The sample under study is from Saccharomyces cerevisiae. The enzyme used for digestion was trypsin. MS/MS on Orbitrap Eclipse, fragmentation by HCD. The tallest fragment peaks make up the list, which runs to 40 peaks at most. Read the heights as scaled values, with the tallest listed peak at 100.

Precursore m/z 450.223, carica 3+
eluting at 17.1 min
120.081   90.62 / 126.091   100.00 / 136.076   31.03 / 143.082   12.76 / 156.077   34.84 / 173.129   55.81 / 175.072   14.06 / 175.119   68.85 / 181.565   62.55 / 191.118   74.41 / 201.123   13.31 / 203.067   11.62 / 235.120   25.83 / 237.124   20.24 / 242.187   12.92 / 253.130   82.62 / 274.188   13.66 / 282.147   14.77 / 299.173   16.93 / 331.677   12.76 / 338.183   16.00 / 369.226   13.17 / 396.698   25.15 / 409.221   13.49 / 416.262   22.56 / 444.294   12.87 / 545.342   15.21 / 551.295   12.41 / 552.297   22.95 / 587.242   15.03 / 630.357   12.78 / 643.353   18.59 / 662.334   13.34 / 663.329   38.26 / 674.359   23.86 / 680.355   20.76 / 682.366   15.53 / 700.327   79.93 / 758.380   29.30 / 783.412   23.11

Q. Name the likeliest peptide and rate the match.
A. DSVTYTEHAK[Acetyl]R
Confidence in the match: secure, 99%
Other candidates: none found

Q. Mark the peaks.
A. 175.119 = y1 +R, 416.262 = y3 +AK[Acetyl], 682.366 = y5 +EH, 783.412 = y6 +T, 203.067 = b2 +DS, 175.072 = a2, 126.091 = imm(K(ac)-17), 136.076 = imm(Y)